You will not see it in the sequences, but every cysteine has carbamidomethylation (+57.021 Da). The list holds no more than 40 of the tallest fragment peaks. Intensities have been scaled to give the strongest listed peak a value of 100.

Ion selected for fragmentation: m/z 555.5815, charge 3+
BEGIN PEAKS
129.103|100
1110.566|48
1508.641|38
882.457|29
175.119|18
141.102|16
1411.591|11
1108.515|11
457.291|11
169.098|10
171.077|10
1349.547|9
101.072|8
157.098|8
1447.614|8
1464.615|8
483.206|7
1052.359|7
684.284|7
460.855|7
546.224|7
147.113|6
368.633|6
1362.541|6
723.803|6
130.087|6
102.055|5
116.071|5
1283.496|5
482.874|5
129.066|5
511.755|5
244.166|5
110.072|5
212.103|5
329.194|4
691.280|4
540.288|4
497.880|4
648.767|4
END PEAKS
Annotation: 147.113 = y1 +K, 457.291 = y4 +PGR, 1411.591 = y14, 1508.641 = y15 +P, 157.098 = b2 +GV, 130.087 = y1-17, 129.103 = a2, 101.072 = immonium Q, 102.055 = immonium E
Peptide matches:
* GVPAGNSDTEGGQPGRK, carrying a calcium ion in place of two protons (+37.947 Da) at an undetermined site 40%
* something else 60%

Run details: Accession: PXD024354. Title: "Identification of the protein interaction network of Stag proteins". Origin (species): Homo sapiens. The study maps chromatin-bound STAG1 (SA1) interaction partners in HCT116 cells with and without acute auxin-induced RAD21 (cohesin) degradation. SA1 immunoprecipitations from untreated, auxin-treated, control siRNA and SA1 siRNA cells, plus IgG mock pulldowns, were compared by label-free quantification in three biological replicates. Recorded for this sample: strain: HCT116 RAD21-mAID-mClover OsTIR1; material: chromatin-bound protein immunoprecipitate. Proteins were proteolysed with trypsin. Acquisition was done on Q Exactive. Fragment peaks have been charge-reduced to 1+ wherever their charge could be determined.